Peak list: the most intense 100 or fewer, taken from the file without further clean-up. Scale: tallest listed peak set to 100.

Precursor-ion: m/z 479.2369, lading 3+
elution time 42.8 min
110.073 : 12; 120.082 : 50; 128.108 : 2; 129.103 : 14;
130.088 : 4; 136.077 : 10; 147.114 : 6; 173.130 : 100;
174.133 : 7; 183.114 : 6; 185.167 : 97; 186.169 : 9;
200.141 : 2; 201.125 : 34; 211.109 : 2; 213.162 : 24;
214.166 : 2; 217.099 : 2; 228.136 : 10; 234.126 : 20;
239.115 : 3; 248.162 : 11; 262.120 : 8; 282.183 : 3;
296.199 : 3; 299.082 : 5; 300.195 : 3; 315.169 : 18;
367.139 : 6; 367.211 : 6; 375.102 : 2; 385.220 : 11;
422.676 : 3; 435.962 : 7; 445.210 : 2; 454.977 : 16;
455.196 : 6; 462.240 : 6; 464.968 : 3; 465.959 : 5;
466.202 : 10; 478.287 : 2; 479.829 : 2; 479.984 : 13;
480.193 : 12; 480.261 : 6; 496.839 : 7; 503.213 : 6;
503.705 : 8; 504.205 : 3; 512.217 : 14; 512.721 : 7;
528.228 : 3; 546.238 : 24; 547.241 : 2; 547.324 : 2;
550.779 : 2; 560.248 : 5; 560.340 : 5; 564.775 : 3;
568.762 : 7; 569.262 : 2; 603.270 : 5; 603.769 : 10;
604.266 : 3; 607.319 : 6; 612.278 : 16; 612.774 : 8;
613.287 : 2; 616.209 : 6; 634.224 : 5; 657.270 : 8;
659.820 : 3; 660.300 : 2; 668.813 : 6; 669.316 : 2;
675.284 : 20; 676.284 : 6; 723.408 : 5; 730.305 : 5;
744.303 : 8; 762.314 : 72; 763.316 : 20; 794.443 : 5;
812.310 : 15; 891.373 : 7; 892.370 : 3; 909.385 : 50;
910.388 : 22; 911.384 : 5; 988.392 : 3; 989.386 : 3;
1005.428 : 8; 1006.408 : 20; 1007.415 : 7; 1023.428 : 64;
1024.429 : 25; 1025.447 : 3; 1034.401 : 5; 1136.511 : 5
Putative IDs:
1) VLSLN[Deamidated]FSEC[Carbamidomethyl]HTK (confident)
Chemical formula: C62H98N16O21S | Protein's organism: Homo sapiens
Labelled peaks: y1 at 147.114 | y2 at 248.162 | y3 at 385.220 | y8 at 1023.428 | y8^2 at 512.217 | y9 at 1136.511 | y9^2 at 568.762 | y10^2 at 612.278 | y11^2 at 668.813 | b2 at 213.162 | b3 at 300.195 | y1-H2O at 129.103 | y1-NH3 at 130.088 | y3-H2O at 367.211 | y4-NH3 at 528.228 | y5-NH3 at 657.270 | y6-NH3 at 744.303 | y7-NH3 at 891.373 | y8-H2O at 1005.428 | y8-NH3 at 1006.408 | y8-H2O^2 at 503.213 | y8-NH3^2 at 503.705 | y9-NH3^2 at 560.248 | y10-H2O^2 at 603.270 | y10-NH3^2 at 603.769 | y11-H2O^2 at 659.820 | y11-NH3^2 at 660.300 | b3-H2O at 282.183 | a2 at 185.167 | internal LS-CO at 173.130 | internal LS-H2O at 183.114 | internal LS at 201.125 | internal HT at 239.115 | imm H at 110.073 | imm F at 120.082 | internal LS-CO isotope at 174.133 | a2 isotope at 186.169 | b2 isotope at 214.166 | y8-NH3^2 isotope at 504.205 | y8^2 isotope at 512.721 | y9^2 isotope at 569.262 | y10-NH3^2 isotope at 604.266 | y10^2 isotope at 612.774 | y11^2 isotope at 669.316 | y7-NH3 isotope at 892.370 | y8-NH3 isotope at 1007.415 | y8 isotope at 1024.429

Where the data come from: The sample material stems from Homo sapiens. Enzymatic digestion was performed using trypsin. MS2 fragmentation method: HCD.